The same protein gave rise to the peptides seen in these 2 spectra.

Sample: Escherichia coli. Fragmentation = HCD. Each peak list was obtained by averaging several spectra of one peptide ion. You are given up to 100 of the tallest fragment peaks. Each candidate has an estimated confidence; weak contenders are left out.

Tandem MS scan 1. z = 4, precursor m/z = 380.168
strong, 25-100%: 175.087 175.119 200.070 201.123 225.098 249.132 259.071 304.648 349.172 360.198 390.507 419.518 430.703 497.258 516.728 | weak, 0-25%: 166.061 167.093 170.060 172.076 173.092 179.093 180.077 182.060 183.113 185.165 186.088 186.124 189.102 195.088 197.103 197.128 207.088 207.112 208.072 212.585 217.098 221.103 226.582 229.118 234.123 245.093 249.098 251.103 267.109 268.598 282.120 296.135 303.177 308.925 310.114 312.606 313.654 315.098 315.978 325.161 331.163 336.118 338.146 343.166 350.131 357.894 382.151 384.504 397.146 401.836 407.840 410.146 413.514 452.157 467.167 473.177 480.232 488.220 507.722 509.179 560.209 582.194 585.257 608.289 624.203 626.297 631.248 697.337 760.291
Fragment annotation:
| m/z | ion |
|---|---|
| 175.119 | y1 |
| 303.177 | y2 |
| 360.198 | y3 |
| 497.258 | y4 |
| 249.132 | y4²⁺ |
| 626.297 | y5 |
| 313.654 | y5²⁺ |
| 697.337 | y6 |
| 349.172 | y6²⁺ |
| 430.703 | y7²⁺ |
| 488.220 | y8²⁺ |
| 516.728 | y9²⁺ |
| 585.257 | y10²⁺ |
| 390.507 | y10³⁺ |
| 419.518 | y11³⁺ |
| 480.232 | y4-NH3 |
| 608.289 | y5-H2O |
| 304.648 | y5-H2O²⁺ |
| 507.722 | y9-H2O²⁺ |
| 245.093 | b2-NH3 |
| 234.123 | a2 |
| 167.093 | int HG-CO |
| 186.088 | int GQ |
| 195.088 | int HG |
| 197.103 | int SH-CO |
| 207.088 | int SH-H2O |
| 225.098 | int SH |
| 249.098 | int EH-H2O |
| 267.109 | int EH |
| 282.120 | int SHG |
| 310.114 | int HGD |
| 336.118 | int GDY |
| 338.146 | int AEH |
| 350.131 | int DYA |
| 397.146 | int SHGD |
| 473.177 | int HGDY |
Suggested sequence: NFSHGDYAEHGQR (99%)

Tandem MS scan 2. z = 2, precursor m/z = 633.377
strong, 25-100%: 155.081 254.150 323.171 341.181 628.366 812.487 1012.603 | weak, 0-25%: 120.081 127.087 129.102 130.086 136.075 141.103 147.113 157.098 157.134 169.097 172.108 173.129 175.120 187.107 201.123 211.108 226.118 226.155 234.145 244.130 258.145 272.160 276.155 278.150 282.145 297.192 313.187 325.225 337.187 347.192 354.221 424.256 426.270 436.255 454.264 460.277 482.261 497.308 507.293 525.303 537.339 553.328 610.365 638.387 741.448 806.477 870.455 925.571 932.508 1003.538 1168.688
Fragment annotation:
| m/z | ion |
|---|---|
| 147.113 | y1 |
| 276.155 | y2 |
| 347.192 | y3 |
| 460.277 | y4 |
| 628.366 | y6 |
| 741.448 | y7 |
| 812.487 | y8 |
| 925.571 | y9 |
| 1012.603 | y10 |
| 1168.688 | y12 |
| 155.081 | b2 |
| 254.150 | b3 |
| 341.181 | b4 |
| 454.264 | b5 |
| 525.303 | b6 |
| 638.387 | b7 |
| 806.477 | b9 |
| 129.102 | y1-H2O |
| 130.086 | y1-NH3 |
| 258.145 | y2-H2O |
| 323.171 | b4-H2O |
| 436.255 | b5-H2O |
| 507.293 | b6-H2O |
| 127.087 | a2 |
| 226.155 | a3 |
| 313.187 | a4 |
| 426.270 | a5 |
| 497.308 | a6 |
| 141.103 | int PA-CO |
| 157.098 | int GV |
| 169.097 | int PA |
| 173.129 | int SI-CO |
| 187.107 | int VS |
| 201.123 | int SI |
| 226.118 | int GVS-H2O |
| 244.130 | int GVS |
| 272.160 | int SIA |
| 482.261 | int PALAE |
Suggested sequence: PGVSIALPALAEK (99%)

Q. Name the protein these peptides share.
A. Pyruvate kinase I (pykF, P0AD61).

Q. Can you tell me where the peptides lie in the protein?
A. NFSHGDYAEHGQR (34-46), PGVSIALPALAEK (161-173).

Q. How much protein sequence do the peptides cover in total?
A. Coverage = 26/470 residues = 6%.